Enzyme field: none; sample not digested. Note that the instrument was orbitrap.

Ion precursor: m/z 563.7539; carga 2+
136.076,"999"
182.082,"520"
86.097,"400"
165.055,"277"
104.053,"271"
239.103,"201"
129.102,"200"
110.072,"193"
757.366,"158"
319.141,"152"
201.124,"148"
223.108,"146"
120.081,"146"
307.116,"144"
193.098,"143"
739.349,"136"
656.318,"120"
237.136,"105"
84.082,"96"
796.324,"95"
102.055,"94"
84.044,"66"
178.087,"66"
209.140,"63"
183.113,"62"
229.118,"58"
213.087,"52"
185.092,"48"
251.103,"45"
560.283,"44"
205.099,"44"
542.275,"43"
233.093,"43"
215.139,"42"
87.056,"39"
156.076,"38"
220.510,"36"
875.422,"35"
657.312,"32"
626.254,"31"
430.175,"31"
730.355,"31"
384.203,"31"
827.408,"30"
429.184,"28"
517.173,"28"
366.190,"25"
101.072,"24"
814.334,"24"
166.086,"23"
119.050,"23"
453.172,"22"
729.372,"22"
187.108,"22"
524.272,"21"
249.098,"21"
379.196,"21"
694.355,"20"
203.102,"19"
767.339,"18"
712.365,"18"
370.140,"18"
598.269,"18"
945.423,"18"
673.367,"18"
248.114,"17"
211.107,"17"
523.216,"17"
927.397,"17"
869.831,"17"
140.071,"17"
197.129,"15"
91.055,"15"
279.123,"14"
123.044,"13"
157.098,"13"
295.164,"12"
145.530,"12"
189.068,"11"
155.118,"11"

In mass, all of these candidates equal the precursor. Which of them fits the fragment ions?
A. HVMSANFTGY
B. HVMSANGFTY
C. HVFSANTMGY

Candidate C. Matched b and y ion counts: 4 for A, 3 for B and 9 for C.

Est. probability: 99%
Peak identities: Imm-Y = 136.08, y1 = 182.08, Imm-M = 104.05, y2 = 239.10, Imm-H = 110.07, b7 = 757.37, Imm-F = 120.08, b7-H2O = 739.35, b6 = 656.32, b2 = 237.14, a2 = 209.14, b5 = 542.28, Imm-N = 87.06, b3 = 384.20, b3-H2O = 366.19, a7 = 729.37, y3 = 370.14, b9 = 945.42, int(MG) = 189.07